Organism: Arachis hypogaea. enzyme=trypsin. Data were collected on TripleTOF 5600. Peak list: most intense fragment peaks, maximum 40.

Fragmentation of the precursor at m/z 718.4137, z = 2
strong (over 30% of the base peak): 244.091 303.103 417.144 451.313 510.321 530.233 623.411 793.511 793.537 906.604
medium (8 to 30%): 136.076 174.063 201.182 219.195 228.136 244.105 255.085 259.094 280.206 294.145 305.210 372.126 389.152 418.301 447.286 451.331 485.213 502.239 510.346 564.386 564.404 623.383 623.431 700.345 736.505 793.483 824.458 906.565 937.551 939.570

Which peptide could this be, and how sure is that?
(ac)-MENLLVSRK(itraq8) [95%]

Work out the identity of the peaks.
  451.313 y1
  793.511 y4
  906.604 y5
  510.346 y6^2+
  303.103 b2
  417.144 b3
  530.233 b4
  623.383 y8-17^2+
  389.152 a3
  305.210 tag ion

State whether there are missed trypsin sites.
The peptide has 1, after R8.

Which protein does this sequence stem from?
Uncharacterized protein (DS421_19g658720, A0A6B9V9I6), residues 1 to 9.